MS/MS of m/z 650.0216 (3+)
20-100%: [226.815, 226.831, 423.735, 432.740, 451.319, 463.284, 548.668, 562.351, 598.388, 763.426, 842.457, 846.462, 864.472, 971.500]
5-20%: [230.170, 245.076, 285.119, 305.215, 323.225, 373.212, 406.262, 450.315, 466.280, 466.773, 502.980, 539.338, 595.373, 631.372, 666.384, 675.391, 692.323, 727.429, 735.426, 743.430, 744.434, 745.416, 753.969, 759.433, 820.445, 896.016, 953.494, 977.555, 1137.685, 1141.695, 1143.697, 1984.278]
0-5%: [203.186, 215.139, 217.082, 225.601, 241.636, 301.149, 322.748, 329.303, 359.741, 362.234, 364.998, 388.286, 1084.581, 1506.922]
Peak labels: 451.32 is y1 +K(+304.21); 598.39 is y2 +F; 727.43 is y3 +E; 842.46 is y4 +N(+0.98); 971.50 is y5 +E; 1084.58 is y6 +L; 406.26 is b1 +(+304.21)-T; 463.28 is b2 +G; 562.35 is b3 +V; 763.43 is b5 +SN; 864.47 is b6 +T; 977.56 is b7 +L; 953.49 is y5-H2O; 631.37 is b4-H2O; 745.42 is b5-H2O; 846.46 is b6-H2O; 735.43 is a5; 215.14 is TL internal; 217.08 is EN(+0.98)-CO internal; 245.08 is EN(+0.98) internal; 301.15 is VSN internal; 305.22 is intact tag
ID: (+304.21)-TGVSNTLEN(+0.98)EFK(+304.21) 99%
Matched intensity: 55%; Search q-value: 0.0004

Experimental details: Digestion of the proteins employed trypsin. Acquisition was done on Orbitrap Fusion Lumos.